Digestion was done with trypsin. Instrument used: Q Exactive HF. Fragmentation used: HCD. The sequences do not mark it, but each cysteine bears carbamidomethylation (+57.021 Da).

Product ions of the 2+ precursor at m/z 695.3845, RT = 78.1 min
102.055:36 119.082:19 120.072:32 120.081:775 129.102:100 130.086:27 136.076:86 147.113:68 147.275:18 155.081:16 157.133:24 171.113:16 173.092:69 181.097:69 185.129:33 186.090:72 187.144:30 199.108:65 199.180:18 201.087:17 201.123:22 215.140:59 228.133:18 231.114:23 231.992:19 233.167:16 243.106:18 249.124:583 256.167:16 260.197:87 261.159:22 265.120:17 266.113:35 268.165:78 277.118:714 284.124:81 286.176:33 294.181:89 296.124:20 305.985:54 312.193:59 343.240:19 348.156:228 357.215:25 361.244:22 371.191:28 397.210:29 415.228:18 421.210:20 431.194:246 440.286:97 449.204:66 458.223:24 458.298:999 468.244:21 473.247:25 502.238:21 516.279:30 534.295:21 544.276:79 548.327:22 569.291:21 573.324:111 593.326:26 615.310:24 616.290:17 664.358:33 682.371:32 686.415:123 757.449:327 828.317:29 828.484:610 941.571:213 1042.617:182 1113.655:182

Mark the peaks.
y4 (458.298) | imm(F) (120.081) | b2 (277.118) | y8 (828.484) | a2 (249.124) | y7 (757.449) | b4-H2O (431.194) | b3 (348.156) | y9 (941.571) | y11 (1113.655) | y10 (1042.617) | y6 (686.415) | y5 (573.324) | y1-H2O (129.102) | y4-H2O (440.286) | PTI-H2O internal (294.181) | y2 (260.197) | b5-H2O (544.276) | ATI-H2O internal (268.165) | AT internal (173.092) | PT-H2O internal (181.097) | y1 (147.113) | b4 (449.204) | PT internal (199.108) | PTI internal (312.193) | TI internal (215.140) | imm(E) (102.055) | IA internal (185.129) | ATI internal (286.176) | TI-CO internal (187.144) | ALDP internal (397.210) | AALD internal (371.191) | y1-NH3 (130.086) | ATIA internal (357.215) | b6-H2O (615.310) | IA-CO internal (157.133) | y11-H2O²⁺ (548.327) | y3 (361.244) | a4 (421.210) | EA internal (201.087) | PT-CO internal (171.113) | IAA internal (256.167) | AT-H2O internal (155.081)

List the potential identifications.
FEATIAALDPTIK
How sure: 99%
Lower-ranked matches: nothing close